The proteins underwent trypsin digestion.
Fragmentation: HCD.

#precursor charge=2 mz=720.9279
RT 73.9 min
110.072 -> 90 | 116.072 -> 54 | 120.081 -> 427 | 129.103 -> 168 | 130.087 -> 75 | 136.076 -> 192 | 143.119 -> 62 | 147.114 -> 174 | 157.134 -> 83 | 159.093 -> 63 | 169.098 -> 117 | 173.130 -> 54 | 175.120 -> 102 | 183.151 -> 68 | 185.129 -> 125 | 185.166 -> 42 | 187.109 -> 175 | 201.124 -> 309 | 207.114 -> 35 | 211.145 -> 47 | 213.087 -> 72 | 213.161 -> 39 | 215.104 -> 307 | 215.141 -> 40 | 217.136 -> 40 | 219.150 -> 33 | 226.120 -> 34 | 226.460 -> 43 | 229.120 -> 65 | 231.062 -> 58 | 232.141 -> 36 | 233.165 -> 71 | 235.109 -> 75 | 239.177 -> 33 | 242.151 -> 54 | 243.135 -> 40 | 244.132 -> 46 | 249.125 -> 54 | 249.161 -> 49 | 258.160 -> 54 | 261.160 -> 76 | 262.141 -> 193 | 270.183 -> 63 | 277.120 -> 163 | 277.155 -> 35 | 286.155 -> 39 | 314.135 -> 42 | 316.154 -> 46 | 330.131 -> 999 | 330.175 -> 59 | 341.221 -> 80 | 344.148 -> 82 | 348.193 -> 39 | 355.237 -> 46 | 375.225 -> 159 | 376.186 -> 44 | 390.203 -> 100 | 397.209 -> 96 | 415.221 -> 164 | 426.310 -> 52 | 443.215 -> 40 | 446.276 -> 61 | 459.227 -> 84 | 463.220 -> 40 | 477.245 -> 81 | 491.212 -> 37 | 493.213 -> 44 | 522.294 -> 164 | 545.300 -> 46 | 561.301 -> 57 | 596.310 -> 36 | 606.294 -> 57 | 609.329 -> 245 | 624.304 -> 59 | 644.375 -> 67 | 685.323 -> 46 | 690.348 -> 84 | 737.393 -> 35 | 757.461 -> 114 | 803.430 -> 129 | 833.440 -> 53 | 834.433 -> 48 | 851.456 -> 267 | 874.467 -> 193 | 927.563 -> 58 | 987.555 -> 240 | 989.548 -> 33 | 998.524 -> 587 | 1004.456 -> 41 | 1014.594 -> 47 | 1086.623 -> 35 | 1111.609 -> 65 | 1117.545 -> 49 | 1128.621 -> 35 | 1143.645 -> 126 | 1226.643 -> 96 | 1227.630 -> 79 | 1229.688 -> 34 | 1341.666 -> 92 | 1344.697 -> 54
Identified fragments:
157.134 → a2
175.120 → y1
185.129 → b2
355.237 → b4
446.276 → y4
561.301 → y5
690.348 → y6
803.430 → y7
874.467 → y8
987.555 → y9
1086.623 → y10
1143.645 → y11
First choice: LALGVLALEDALSR
Certainty: 0.90
Other candidates: -
Formula: C64H113N17O20
Calculated monoisotopic mass: 1439.8348 Da
Matched intensity: 13%
Bonds covered: 10 of 13
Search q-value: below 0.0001
Observed mass: 1439.841 Da
Stretches of unproven order: L1-A2, A11-S13